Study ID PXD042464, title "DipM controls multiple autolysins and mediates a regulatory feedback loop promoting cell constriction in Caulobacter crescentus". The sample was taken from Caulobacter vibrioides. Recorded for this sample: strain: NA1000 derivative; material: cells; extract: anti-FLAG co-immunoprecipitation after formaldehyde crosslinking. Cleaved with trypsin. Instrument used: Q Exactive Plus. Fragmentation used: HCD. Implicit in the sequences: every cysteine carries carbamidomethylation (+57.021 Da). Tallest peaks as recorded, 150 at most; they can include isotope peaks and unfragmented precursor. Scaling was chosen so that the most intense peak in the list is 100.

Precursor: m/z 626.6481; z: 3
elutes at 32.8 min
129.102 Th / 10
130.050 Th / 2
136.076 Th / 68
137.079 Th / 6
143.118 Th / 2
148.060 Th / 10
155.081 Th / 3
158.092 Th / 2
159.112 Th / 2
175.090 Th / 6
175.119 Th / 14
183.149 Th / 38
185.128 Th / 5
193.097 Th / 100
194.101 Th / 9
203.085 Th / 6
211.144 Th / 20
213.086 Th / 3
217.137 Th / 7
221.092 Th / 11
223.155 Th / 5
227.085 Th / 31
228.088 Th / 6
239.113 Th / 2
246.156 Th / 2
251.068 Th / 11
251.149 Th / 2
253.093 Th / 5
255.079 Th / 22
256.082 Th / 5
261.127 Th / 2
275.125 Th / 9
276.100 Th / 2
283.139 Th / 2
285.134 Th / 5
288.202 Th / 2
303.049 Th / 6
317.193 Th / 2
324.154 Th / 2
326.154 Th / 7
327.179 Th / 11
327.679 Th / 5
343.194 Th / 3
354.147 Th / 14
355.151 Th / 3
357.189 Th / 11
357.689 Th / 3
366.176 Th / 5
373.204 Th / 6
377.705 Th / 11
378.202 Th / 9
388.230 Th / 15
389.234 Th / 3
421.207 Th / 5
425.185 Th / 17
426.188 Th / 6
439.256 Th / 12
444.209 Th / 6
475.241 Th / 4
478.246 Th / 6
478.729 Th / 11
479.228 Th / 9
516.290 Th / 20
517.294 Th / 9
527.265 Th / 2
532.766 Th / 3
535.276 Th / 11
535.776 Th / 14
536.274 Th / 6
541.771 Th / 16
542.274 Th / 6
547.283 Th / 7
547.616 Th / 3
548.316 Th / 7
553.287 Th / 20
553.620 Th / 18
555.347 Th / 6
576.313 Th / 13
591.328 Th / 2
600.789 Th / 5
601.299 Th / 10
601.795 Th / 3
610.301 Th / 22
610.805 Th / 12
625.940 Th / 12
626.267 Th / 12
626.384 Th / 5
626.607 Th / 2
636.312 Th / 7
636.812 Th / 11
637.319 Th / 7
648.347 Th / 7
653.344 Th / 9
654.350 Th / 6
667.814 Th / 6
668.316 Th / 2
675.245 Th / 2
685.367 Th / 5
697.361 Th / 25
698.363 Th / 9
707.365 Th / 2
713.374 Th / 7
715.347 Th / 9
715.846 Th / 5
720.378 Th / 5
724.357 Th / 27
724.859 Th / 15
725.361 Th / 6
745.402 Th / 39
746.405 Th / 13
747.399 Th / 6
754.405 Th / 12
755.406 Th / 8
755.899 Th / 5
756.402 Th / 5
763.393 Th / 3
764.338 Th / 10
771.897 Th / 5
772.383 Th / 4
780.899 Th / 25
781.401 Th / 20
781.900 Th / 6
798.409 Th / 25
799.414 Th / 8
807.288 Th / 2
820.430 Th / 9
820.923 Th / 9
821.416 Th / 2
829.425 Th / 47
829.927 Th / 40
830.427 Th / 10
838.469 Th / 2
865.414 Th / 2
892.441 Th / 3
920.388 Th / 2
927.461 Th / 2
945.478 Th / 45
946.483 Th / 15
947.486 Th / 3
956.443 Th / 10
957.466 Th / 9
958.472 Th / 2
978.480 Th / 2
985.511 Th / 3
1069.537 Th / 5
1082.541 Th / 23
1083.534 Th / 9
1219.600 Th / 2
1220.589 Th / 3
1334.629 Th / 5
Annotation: 148.060 -> y1 +E; 444.209 -> y5; 697.361 -> y7 +PR; 798.409 -> y8 +T; 945.478 -> y9 +F; 1082.541 -> y10 +H; 541.771 -> y10++; 1219.600 -> y11 +H; 610.301 -> y11++; 1334.629 -> y12 +D; 667.814 -> y12++; 724.357 -> y13++ +L; 780.899 -> y14++ +L; 829.425 -> y15++ +P; 553.287 -> y15+++; 221.092 -> b2 +GY; 130.050 -> y1-H2O; 927.461 -> y9-H2O; 532.766 -> y10-H2O++; 601.299 -> y11-H2O++; 715.347 -> y13-H2O++; 771.897 -> y14-H2O++; 772.383 -> y14-NH3++; 203.085 -> b2-H2O; 193.097 -> a2; 155.081 -> internal PG; 183.149 -> internal PL-CO; 211.144 -> internal PL; 253.093 -> internal DH; 275.125 -> internal HH; 285.134 -> internal HF; 366.176 -> internal LDH; 439.256 -> internal PLLD; 576.313 -> internal PLLDH; 713.374 -> internal PLLDHH; 136.076 -> imm(Y); 137.079 -> imm(Y) M+1; 194.101 -> a2 M+1; 542.274 -> y10++ M+1; 553.620 -> y15+++ M+1; 610.805 -> y11++ M+1; 668.316 -> y12++ M+1; 698.363 -> y7 M+1; 715.846 -> y13-H2O++ M+1; 724.859 -> y13++ M+1; 725.361 -> y13++ M+2; 781.401 -> y14++ M+1; 781.900 -> y14++ M+2; 799.414 -> y8 M+1; 829.927 -> y15++ M+1; 830.427 -> y15++ M+2; 946.483 -> y9 M+1; 947.486 -> y9 M+2
Hits: {"GYPLLDHHFTPRPGAAE": "almost certain"}
Chemical formula: C86H124N24O24; Precursor error: +0.2 ppm; Share of listed intensity explained: 55%; Bond coverage: 11 of 16; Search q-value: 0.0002; From protein: Soluble lytic murein transglycosylase SdpA (sdpA, A0A0H3C7P1); Protein positions: 512-528; Organism: Caulobacter vibrioides; Observed mass: 1876.922 Da; Termini: one end was not made by the enzyme; Stretches of unproven order: G1-Y2, P11-R12, P13-A16